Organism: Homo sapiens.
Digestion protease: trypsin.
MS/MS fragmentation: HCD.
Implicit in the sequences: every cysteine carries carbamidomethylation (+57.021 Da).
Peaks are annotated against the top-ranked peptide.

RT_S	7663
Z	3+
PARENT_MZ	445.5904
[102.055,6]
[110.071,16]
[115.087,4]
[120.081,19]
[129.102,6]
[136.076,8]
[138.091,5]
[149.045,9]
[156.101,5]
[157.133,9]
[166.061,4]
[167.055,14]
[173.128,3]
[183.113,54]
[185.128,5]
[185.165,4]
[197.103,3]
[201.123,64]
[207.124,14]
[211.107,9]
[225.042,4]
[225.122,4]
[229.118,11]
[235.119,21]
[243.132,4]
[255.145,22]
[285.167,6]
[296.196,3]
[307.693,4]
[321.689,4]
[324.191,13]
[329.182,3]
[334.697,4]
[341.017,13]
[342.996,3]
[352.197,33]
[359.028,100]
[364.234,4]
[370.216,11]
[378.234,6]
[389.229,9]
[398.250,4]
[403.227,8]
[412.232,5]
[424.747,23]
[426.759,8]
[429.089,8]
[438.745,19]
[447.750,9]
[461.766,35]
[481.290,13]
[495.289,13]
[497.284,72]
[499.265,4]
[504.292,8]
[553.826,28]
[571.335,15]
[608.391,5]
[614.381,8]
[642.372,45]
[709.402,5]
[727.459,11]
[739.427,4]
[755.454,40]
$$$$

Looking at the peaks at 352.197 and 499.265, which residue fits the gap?
Spacing 147.068 -> phenylalanine (F), residue mass 147.068.

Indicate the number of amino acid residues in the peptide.
It has 12 residues.

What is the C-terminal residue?
That is valine (V).

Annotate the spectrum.
a1 at 102.055; immonium H at 110.071; immonium F at 120.081; a2 at 201.123; b2-18 at 211.107; b2 at 229.118; y2 at 255.145; internal AGR at 285.167; b3-18 at 324.191; y3 at 352.197; internal LAGR at 398.250; y8^2 at 461.766; y9^2 at 497.284; y4 at 499.265; y10^2 at 553.826; y6 at 709.402

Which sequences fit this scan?
EVLAGRPLFPHV - 0.99